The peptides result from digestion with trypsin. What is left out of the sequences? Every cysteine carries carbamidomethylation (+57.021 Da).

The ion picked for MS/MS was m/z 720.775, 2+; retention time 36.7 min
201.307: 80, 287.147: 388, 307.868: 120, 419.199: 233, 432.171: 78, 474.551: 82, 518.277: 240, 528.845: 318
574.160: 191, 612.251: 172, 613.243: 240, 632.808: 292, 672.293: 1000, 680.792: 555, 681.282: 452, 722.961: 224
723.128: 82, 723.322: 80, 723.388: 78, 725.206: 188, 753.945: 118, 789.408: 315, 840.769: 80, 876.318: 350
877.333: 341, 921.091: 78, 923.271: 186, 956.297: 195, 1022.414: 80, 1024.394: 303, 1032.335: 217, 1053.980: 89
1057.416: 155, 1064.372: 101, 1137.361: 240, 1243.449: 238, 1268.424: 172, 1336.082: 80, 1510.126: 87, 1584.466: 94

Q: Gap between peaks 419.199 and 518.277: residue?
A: For a gap of 99.078, the match is valine (V), with residue mass 99.068.

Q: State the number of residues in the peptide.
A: It has 9 residues.

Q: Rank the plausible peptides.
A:
1. FRDVY[+79.9663]DY[+79.9663]FR [high]

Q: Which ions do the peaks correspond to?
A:
| m/z | ion |
|---|---|
| 287.147 | b2-NH3 |
| 419.199 | b3 |
| 518.277 | b4 |
| 876.318 | b6 |
| 923.271 | y5 |
| 1137.361 | y7 |

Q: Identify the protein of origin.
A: Protein farnesyltransferase/geranylgeranyltransferase type-1 subunit alpha (FNTA, P49354), residues 96 to 104.

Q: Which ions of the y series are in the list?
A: y5 and y7.

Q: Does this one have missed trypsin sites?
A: 1, located after R2.